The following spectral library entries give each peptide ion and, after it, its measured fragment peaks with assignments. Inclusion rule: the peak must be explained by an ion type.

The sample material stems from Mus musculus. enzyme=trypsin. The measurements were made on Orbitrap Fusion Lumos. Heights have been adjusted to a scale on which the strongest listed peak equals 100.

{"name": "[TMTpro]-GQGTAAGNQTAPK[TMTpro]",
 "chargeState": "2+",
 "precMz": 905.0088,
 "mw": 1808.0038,
 "peaks": [[305.214,15,"whole tag"],[362.235,14,"b_1"],[451.319,20,"y_1"],[490.294,13,"b_2"],[548.372,100,"y_2"],[619.410,18,"y_3"],[620.366,7,"a_4"],[648.364,19,"b_4"],[719.400,18,"b_5"],[720.465,6,"y_4"],[790.440,13,"b_6"],[847.457,7,"b_7"],[961.504,11,"b_8"],[1089.560,8,"b_9"],[1190.610,6,"b_10"]]}
Posterior probability: 0.99

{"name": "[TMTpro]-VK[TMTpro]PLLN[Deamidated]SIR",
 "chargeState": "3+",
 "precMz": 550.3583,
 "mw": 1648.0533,
 "peaks": [[158.092,3,"y_1-NH3"],[173.128,3,"internal-SI-CO"],[175.119,25,"y_1"],[201.123,3,"internal-SI"],[271.176,4,"y_2-NH3"],[288.203,7,"y_2"],[305.214,10,"whole tag"],[375.235,100,"y_3"],[376.287,6,"a_1"],[472.251,3,"y_4-H2O"],[490.261,27,"y_4"],[603.345,3,"y_5"],[796.457,2,"y_7-NH3"],[813.481,19,"y_7"],[836.584,18,"b_2"],[1018.725,4,"a_4"],[1046.721,11,"b_4"],[1159.803,10,"b_5"],[1245.783,6,"y_8"],[1274.832,21,"b_6"],[1343.851,3,"b_7-H2O"],[1361.864,9,"b_7"]]}
Posterior probability: 0.99

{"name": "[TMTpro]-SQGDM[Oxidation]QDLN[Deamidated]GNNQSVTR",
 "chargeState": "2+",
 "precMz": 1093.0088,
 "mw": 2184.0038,
 "peaks": [[175.119,10,"y_1"],[259.139,4,"y_2-NH3"],[276.166,4,"y_2"],[305.214,7,"whole tag"],[364.252,5,"a_1"],[392.246,13,"b_1"],[462.267,4,"y_4"],[492.309,3,"a_2"],[502.294,2,"b_2-H2O"],[520.305,9,"b_2"],[577.325,5,"b_3"],[590.325,4,"y_5"],[664.357,7,"a_4"],[687.340,3,"y_6-NH3"],[692.354,26,"b_4"],[704.367,4,"y_6"],[775.390,2,"b_5-CH4SO"],[801.385,2,"y_7-NH3"],[818.410,3,"y_7"],[839.387,2,"b_5"],[857.421,3,"y_8-H2O"],[875.432,100,"y_8"],[903.451,3,"b_6-CH4SO"],[973.431,2,"y_9-NH3"],[990.459,9,"y_9"],[1082.474,4,"b_7"],[1084.004,2,"precursor-H2O++"],[1103.542,43,"y_10"],[1131.559,2,"b_8-CH4SO"],[1200.551,2,"y_11-H2O"],[1218.569,6,"y_11"],[1246.588,11,"b_9-CH4SO"],[1310.581,3,"b_9"],[1329.609,3,"y_12-NH3"],[1346.628,5,"y_12"],[1429.665,24,"y_13-CH4SO"],[1493.659,2,"y_13"],[1544.691,2,"y_14-CH4SO"],[1601.713,6,"y_15-CH4SO"],[1729.773,2,"y_16-CH4SO"],[1891.836,2,"b_15-H2O"]]}
Posterior probability: 0.99

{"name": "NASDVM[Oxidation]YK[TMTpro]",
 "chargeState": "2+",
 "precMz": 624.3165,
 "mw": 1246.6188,
 "peaks": [[158.092,29,"a_2"],[169.060,7,"b_2-NH3"],[186.087,40,"b_2"],[203.066,4,"internal-SD"],[215.102,4,"internal-DV"],[247.110,5,"internal-VM[Oxidation]"],[255.108,4,"b_3-H2O"],[256.092,8,"b_3-NH3"],[273.118,4,"b_3"],[274.103,7,"internal-ASD"],[302.134,12,"internal-SDV"],[305.214,8,"whole tag"],[362.137,5,"internal-DVM[Oxidation]"],[370.135,8,"b_4-H2O"],[371.118,8,"b_4-NH3"],[388.146,20,"b_4"],[449.170,4,"internal-SDVM[Oxidation]"],[451.319,75,"y_1"],[487.212,4,"b_5"],[596.373,4,"y_2-H2O"],[614.382,100,"y_2"],[697.419,57,"y_3-CH4SO"],[761.417,34,"y_3"],[796.486,11,"y_4-CH4SO"],[860.484,8,"y_4"],[911.516,8,"y_5-CH4SO"],[975.505,5,"y_5"],[998.543,7,"y_6-CH4SO"],[1062.544,4,"y_6"]]}
Posterior probability: 0.99